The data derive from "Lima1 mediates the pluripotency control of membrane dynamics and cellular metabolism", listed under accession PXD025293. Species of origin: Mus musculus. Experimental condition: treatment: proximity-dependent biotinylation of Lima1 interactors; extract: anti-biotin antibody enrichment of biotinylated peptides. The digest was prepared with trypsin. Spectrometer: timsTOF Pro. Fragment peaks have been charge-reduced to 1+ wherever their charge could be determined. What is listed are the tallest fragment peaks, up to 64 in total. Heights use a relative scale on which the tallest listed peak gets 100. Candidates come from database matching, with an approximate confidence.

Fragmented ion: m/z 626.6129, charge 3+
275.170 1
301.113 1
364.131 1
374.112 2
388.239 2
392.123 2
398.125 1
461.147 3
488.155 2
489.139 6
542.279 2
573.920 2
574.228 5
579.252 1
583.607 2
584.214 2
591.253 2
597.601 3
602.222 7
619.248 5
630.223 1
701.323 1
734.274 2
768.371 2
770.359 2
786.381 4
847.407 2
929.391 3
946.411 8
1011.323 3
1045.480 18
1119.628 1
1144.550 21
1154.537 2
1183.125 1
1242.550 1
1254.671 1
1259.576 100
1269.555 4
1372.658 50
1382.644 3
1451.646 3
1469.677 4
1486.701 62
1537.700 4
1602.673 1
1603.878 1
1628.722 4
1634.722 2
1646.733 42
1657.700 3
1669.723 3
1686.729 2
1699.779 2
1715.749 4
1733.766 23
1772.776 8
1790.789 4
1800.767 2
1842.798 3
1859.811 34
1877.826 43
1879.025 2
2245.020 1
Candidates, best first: {"SGSC(cam)NIDVVC(cam)PEGDGRR": "near certain, 99%"}
Molecular formula: C72H120N26O29S2; Calculated monoisotopic mass: 1876.8156 Da; Precursor mass error: +0.7 ppm; Explained intensity: 80%; From protein: Protease 1 (P15636); Position in protein: 208-224; Neutral mass: 1876.817 Da
Peaks accounted for: 374.112 [b4-18]; 388.239 [y3]; 392.123 [b4]; 488.155 [b5-18]; 489.139 [b5-17]; 542.279 [y5-18]; 591.253 [a6]; 597.601 [y16(3+)]; 602.222 [b6-17]; 619.248 [b6]; 734.274 [b7]; 768.371 [y7-18]; 786.381 [y7]; 929.391 [y8-17]; 946.411 [y8]; 1045.480 [y9]; 1144.550 [y10]; 1242.550 [y11-17]; 1259.576 [y11]; 1372.658 [y12]; 1469.677 [y13-17]; 1486.701 [y13]; 1628.722 [y14-18]; 1646.733 [y14]; 1715.749 [y15-18]; 1733.766 [y15]; 1772.776 [y16-18]; 1790.789 [y16]; 1877.826 [parent]